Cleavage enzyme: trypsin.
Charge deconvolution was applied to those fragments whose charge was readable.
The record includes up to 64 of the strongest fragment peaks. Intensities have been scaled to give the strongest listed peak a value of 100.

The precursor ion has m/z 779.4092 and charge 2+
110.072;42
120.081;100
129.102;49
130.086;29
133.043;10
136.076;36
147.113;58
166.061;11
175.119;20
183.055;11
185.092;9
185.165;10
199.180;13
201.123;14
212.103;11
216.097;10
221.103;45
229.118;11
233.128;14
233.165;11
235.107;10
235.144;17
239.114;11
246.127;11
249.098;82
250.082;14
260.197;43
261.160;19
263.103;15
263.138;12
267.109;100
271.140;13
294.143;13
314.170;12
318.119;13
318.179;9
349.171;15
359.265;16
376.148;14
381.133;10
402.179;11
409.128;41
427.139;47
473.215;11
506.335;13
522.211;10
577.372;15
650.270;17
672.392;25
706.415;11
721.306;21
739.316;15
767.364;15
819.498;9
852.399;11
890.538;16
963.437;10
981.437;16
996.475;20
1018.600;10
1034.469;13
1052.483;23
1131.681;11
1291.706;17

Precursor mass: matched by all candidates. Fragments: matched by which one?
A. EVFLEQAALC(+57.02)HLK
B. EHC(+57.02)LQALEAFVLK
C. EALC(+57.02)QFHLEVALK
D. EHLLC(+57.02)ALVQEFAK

Answer B: EHC(+57.02)LQALEAFVLK.

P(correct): 99%
Fragment ions: imm(H) = 110.072, imm(F) = 120.081, y1-H2O = 129.102, y1-NH3 = 130.086, imm(C(cam)) = 133.043, y1 = 147.113, a2 = 239.114, b2-H2O = 249.098, y2 = 260.197, b2 = 267.109, internal ALE = 314.170, internal AFV = 318.179, y3 = 359.265, internal C(+57.02)LQ = 402.179, b3-H2O = 409.128, b3 = 427.139, internal C(+57.02)LQA = 473.215, y4 = 506.335, b4-H2O = 522.211, y5 = 577.372, b5-H2O = 650.270, y6 = 706.415, b6-H2O = 721.306, b6 = 739.316, y7 = 819.498, b7 = 852.399, y8 = 890.538, b8-H2O = 963.437, b8 = 981.437, y9 = 1018.600, b9-H2O = 1034.469, b9 = 1052.483, y10 = 1131.681, y11 = 1291.706